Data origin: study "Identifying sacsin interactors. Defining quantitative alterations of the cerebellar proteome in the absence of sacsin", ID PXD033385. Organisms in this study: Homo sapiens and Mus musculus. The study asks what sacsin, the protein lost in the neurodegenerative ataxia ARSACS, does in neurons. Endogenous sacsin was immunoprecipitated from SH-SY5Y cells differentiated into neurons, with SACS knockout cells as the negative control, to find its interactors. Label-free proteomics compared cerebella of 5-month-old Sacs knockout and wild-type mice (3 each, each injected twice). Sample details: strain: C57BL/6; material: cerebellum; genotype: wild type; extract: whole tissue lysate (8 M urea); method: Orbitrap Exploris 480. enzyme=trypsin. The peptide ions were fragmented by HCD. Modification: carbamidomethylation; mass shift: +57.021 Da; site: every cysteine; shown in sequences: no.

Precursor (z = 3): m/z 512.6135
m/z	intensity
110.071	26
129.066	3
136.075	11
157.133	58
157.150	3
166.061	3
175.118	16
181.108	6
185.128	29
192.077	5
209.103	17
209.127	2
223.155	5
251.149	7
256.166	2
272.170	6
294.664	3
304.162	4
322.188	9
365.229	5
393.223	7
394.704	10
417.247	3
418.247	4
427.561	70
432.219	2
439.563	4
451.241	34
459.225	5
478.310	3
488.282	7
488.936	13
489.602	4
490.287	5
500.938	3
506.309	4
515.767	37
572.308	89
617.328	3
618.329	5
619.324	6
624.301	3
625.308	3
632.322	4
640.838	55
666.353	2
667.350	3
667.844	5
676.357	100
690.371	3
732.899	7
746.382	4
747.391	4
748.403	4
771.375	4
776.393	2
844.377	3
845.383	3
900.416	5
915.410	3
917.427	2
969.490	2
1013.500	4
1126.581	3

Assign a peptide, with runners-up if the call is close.
1) ALAHLLEAERQER (confidence 99%)

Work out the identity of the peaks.
676.357 → y11++
572.308 → y9++
427.561 → y10+++
157.133 → a2
640.838 → y10++
515.767 → y8++
451.241 → y11+++
185.128 → b2
110.071 → imm H
209.103 → int. AH
175.118 → y1
488.936 → y12+++
394.704 → y6++
322.188 → int. LAH
732.899 → y12++
251.149 → int. HL
393.223 → b4
181.108 → int. AH-CO
459.225 → y7++
900.416 → y7-NH3
667.844 → y11-NH3++
365.229 → a4
223.155 → int. HL-CO
771.375 → y6-NH3
1013.500 → y8-NH3
304.162 → y2
632.322 → y10-NH3++
506.309 → b5
667.350 → y11-H2O++
294.664 → y4++
1126.581 → y9-NH3
478.310 → a5
432.219 → y3
256.166 → b3